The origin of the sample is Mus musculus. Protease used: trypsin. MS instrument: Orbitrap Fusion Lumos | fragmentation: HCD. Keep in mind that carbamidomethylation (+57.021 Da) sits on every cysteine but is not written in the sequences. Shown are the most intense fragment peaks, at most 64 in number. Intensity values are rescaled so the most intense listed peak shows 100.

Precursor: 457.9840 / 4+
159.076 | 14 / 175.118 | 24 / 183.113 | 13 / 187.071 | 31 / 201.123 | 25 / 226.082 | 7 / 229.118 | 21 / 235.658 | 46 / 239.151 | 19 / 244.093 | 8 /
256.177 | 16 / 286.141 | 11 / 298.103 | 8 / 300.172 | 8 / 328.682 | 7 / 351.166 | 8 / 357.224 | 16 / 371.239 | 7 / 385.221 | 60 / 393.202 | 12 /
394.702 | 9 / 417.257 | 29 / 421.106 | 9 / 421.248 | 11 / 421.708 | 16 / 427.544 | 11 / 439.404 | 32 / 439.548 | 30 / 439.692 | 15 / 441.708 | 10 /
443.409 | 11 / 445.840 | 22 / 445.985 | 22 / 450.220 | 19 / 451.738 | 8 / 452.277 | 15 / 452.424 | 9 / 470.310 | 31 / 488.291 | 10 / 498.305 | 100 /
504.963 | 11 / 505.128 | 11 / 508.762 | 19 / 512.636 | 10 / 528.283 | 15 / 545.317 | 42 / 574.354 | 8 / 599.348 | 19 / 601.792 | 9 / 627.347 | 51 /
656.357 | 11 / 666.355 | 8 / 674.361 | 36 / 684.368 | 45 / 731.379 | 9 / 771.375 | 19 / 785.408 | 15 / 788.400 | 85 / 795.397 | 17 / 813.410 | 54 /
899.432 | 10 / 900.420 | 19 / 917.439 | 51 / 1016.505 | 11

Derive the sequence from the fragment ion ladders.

Neutral mass 1827.907 Da (precursor m/z 457.9840, 4+).

The y series goes from the C-terminus, and its starting value is water plus a proton (19.018):
y1 175.118: +156.100 = R
y? 417.257: +242.139 = perhaps E + L/I, or K + N (order unknown)
y? 545.317: +128.060 = Q
y? 674.361: +129.044 = E
y? 788.400: +114.039 = N
y? 917.439: +129.039 = E
y? 1016.505: +99.066 = V
Gap from the last y ion to MH+: 812.41 = residues not identified by this step

b series, read from the N-terminus, starting from a proton (1.007):
b2 256.177: +255.170 = perhaps R + V (order unknown)
b3 385.221: +129.044 = E
b4 498.305: +113.084 = L/I
b5 627.347: +129.042 = E
b6 684.368: +57.021 = G
b7 813.410: +129.042 = E

These singly charged ions give only part of the sequence: [255.170]ELEGEVENEQ[242.139]R. I and L are not distinguished.

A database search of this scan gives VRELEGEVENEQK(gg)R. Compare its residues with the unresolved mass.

255.170 = VR (calculated 255.170)
242.139 = K(gg) (calculated 242.138)
Calculated mass 1827.908 Da; observed 1827.907 Da.

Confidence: 0.99
Ion assignments:
m/z 159.076: int(EG-CO)
m/z 175.118: y_1
m/z 187.071: int(EG)
m/z 201.123: int(EV-CO)
m/z 226.082: int(EN-H2O)
m/z 229.118: int(EV)
m/z 239.151: b_2-NH3
m/z 244.093: int(EN)
m/z 256.177: b_2
m/z 286.141: int(GEV)
m/z 328.682: y_4-H2O^2+
m/z 357.224: a_3
m/z 385.221: b_3
m/z 394.702: y_5^2+
m/z 417.257: y_2
m/z 450.220: y_6-H2O^2+
m/z 470.310: a_4
m/z 498.305: b_4
m/z 508.762: y_7^2+
m/z 528.283: y_3-NH3
m/z 545.317: y_3
m/z 599.348: a_5
m/z 601.792: y_9^2+
m/z 627.347: b_5
m/z 656.357: y_4-H2O
m/z 666.355: b_6-H2O
m/z 674.361: y_4
m/z 684.368: b_6
m/z 771.375: y_5-NH3
m/z 788.400: y_5
m/z 795.397: b_7-H2O
m/z 813.410: b_7
m/z 899.432: y_6-H2O
m/z 900.420: y_6-NH3
m/z 917.439: y_6
m/z 1016.505: y_7